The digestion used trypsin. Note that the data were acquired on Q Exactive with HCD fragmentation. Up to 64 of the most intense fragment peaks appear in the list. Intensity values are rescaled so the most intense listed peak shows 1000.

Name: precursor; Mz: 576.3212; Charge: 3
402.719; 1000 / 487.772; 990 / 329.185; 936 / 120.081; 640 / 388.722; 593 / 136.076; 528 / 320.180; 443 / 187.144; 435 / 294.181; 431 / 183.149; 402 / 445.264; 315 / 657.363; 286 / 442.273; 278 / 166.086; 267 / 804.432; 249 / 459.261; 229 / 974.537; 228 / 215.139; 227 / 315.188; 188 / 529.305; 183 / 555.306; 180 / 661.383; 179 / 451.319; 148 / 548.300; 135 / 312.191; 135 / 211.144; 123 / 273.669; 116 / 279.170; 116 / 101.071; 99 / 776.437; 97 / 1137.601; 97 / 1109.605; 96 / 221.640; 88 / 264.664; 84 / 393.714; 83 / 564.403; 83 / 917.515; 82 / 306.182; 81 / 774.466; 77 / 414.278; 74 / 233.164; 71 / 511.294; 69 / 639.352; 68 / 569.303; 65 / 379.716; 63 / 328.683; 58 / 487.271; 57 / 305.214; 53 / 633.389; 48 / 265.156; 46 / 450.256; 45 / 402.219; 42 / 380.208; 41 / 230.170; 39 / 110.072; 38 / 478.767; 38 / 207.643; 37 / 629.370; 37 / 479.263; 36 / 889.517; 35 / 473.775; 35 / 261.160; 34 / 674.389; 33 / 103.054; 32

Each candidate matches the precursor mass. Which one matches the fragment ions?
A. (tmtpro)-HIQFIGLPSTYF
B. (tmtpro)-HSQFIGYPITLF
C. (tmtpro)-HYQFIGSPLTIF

B: (tmtpro)-HSQFIGYPITLF. Matches among the b and y ions: 3 for A, 16 for B and 6 for C.

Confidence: 99%
Assigned peaks: 101.07 -> imm. Q | 110.07 -> imm. H | 120.08 -> imm. F | 136.08 -> imm. Y | 166.09 -> y_1 | 183.15 -> internal PI-CO | 187.14 -> internal IT-CO | 211.14 -> internal PI | 215.14 -> internal IT | 221.64 -> b_1^2+ | 261.16 -> y_2-H2O | 265.16 -> b_2^2+ | 279.17 -> y_2 | 294.18 -> internal PIT-H2O | 305.21 -> cleaved tag | 312.19 -> internal PIT | 320.18 -> b_3-H2O^2+ | 329.19 -> b_3^2+ | 393.71 -> b_4-H2O^2+ | 402.72 -> b_4^2+ | 414.28 -> a_1 | 442.27 -> b_1 | 450.26 -> b_5-H2O^2+ | 459.26 -> b_5^2+ | 478.77 -> b_6-H2O^2+ | 479.26 -> b_6-NH3^2+ | 487.77 -> b_6^2+ | 511.29 -> b_2-H2O | 529.31 -> b_2 | 569.30 -> b_7^2+ | 629.37 -> a_3 | 639.35 -> b_3-H2O | 657.36 -> b_3 | 776.44 -> a_4 | 804.43 -> b_4 | 889.52 -> a_5 | 917.52 -> b_5 | 974.54 -> b_6 | 1109.61 -> a_7 | 1137.60 -> b_7